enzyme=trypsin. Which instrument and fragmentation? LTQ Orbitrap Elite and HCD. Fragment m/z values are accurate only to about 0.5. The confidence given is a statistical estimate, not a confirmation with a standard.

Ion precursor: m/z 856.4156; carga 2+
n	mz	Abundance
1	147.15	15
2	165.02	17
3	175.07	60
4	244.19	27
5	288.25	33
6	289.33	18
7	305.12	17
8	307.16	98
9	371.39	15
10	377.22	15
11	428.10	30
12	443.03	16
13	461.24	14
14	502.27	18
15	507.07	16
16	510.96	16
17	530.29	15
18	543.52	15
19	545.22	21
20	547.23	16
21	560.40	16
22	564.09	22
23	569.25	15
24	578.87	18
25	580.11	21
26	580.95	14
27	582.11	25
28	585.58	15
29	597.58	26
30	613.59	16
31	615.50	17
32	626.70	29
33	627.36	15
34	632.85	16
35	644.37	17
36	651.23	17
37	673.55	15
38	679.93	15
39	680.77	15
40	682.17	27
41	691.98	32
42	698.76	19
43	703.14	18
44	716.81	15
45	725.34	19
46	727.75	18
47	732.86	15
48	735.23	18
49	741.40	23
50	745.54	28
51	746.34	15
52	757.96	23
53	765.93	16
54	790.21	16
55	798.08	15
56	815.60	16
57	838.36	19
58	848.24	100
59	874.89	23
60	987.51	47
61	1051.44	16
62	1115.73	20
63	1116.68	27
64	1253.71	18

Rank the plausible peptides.
NESEHQLETVGAELR
Est. probability: 99%

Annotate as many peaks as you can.
- y1, 175.07
- y9, 987.51
- y2, 288.25
- y7, 745.54
- b2, 244.19
- b5-NH3, 580.11
- y5, 545.22
- y10, 1115.73
- b6, 725.34
- b7, 838.36
- y6, 644.37
- b9-NH3, 1051.44
- a5, 569.25
- y7 isotope, 746.34

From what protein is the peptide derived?
Ketol-acid reductoisomerase (NADP(+)) (ilvC, B8I1T8, Ruminiclostridium cellulolyticum), residues 309 to 323.

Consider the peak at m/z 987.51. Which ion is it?
m/z 987.51 is y9: the last 9 residues (LETVGAELR), charge 1+.